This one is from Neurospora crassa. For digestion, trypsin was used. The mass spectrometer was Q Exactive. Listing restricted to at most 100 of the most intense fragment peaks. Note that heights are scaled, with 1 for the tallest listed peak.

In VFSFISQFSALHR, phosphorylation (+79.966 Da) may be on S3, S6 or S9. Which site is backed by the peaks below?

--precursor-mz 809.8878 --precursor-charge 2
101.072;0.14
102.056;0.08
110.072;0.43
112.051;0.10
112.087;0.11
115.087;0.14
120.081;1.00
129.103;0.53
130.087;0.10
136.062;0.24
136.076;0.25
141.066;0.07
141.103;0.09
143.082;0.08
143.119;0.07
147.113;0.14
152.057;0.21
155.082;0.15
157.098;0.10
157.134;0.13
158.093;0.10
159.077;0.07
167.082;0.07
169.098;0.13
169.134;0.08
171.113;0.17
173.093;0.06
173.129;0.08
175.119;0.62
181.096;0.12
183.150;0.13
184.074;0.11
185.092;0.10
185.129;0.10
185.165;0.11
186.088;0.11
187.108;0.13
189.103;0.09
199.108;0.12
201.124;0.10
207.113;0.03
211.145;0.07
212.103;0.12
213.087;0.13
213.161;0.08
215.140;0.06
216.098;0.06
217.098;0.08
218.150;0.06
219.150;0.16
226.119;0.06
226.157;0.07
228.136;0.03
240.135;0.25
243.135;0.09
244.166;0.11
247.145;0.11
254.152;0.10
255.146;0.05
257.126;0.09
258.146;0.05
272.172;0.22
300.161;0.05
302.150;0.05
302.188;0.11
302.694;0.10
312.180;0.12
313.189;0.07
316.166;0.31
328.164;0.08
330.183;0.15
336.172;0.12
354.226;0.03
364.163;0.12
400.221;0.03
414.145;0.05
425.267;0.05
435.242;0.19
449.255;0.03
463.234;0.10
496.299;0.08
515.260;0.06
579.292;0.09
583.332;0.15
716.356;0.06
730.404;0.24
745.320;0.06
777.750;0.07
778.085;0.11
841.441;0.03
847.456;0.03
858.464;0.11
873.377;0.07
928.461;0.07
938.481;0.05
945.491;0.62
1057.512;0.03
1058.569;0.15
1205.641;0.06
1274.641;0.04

Compatible with y(8) at 945.491, y(9) at 1058.569 and y(10) at 1205.641: S3. Not compatible: S6. Ion evidence (y(6) at 730.404, y(8) at 945.491 and y(9) at 1058.569) fits S3, not S9. The modification is located at S3, i.e. VFS(ph)FISQFSALHR.

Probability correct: 0.90
Peak identities:
* 175.12 = y(1)
* 312.18 = y(2)
* 425.27 = y(3)
* 496.30 = y(4)
* 583.33 = y(5)
* 730.40 = y(6)
* 858.46 = y(7)
* 945.49 = y(8)
* 1058.57 = y(9)
* 1205.64 = y(10)
* 247.15 = b(2)
* 414.15 = b(3)
* 158.09 = y(1)-NH3
* 841.44 = y(7)-NH3
* 928.46 = y(8)-NH3
* 1274.64 = y(11)-H3PO4
* 316.17 = b(3)-H3PO4
* 463.23 = b(4)-H3PO4
* 938.48 = b(8)-H3PO4
* 219.15 = a(2)
* 101.07 = imm. Q
* 110.07 = imm. H
* 112.09 = imm. R-NH3
* 120.08 = imm. F